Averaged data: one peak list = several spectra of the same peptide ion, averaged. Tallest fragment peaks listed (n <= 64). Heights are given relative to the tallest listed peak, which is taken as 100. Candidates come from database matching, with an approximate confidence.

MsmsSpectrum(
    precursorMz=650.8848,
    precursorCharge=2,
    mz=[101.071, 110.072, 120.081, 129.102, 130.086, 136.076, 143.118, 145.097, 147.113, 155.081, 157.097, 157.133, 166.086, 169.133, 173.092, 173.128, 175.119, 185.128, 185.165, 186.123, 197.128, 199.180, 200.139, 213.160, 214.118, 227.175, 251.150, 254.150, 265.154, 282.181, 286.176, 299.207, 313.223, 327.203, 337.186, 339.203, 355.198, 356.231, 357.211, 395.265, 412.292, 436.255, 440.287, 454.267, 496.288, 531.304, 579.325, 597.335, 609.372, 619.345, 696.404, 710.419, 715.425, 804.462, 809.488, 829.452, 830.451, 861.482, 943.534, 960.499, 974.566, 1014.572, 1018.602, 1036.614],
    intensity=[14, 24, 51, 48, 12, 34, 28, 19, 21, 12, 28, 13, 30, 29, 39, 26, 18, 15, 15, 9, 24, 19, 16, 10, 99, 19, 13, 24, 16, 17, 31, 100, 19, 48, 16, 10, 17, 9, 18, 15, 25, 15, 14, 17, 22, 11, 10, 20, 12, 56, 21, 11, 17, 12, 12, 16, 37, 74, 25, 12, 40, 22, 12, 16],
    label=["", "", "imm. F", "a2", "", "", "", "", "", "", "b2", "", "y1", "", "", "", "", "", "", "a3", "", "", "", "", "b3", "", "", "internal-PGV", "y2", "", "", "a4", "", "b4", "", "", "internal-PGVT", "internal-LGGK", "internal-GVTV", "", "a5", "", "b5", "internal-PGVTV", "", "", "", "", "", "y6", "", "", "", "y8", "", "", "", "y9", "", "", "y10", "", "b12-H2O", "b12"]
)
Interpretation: VGGLLGGKPGVTVF (0.99)
Molecular formula: C61H101N15O16; Calculated mass: 1299.7551 Da; Share of listed intensity explained: 49%; From protein: Isoaspartyl dipeptidase (iadA, P39377); Order not shown by the fragments: V1-G2, G7-K8, P9-T12

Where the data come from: The specimen is from Escherichia coli. Fragmented using HCD.